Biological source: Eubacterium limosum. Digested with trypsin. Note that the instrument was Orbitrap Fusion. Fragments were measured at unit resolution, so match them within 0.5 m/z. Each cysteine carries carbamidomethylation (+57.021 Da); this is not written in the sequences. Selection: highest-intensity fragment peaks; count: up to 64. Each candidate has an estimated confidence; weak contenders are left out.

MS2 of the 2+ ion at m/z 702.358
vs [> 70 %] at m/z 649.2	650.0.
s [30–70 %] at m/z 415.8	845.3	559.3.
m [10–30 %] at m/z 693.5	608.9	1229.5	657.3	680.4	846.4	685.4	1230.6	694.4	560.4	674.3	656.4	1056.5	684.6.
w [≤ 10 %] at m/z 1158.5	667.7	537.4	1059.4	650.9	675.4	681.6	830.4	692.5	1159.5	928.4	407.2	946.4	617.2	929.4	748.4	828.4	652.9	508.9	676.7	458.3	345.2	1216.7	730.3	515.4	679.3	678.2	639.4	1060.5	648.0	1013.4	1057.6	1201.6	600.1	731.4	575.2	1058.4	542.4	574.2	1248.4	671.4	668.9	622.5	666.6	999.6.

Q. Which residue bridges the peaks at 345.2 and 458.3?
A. Gap of 113.1 observed, consistent with residue mass 113.1 for leucine or isoleucine (L/I).

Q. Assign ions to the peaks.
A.
* 345.2 = y3
* 415.8 = y7^2
* 458.3 = y4
* 508.9 = y9^2
* 537.4 = y10^2
* 559.3 = y5
* 560.4 = y5 M+1
* 574.2 = b6
* 656.4 = y6-H2O
* 657.3 = y6-NH3
* 674.3 = y6
* 693.5 = precursor-H2O^2
* 730.3 = b7
* 830.4 = y7
* 845.3 = b8
* 846.4 = b8 M+1
* 946.4 = b9
* 1056.5 = y10-NH3
* 1057.6 = y10-NH3 M+1
* 1059.4 = b10
* 1060.5 = b10 M+1
* 1158.5 = b11
* 1159.5 = b11 M+1
* 1201.6 = a12
* 1229.5 = b12
* 1230.6 = b12 M+1

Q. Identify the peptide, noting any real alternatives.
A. GICGADRDTIVAR - 99%

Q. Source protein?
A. Carbon monoxide dehydrogenase (cooS, A0AAC9W304), residues 68 to 80 (not unique: other genes encoding it, 1).

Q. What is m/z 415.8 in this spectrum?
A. m/z 415.8 is y7^2: the last 7 residues (RDTIVAR), charge 2+.

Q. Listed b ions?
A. b6, b7, b8, b9, b10, b11 and b12.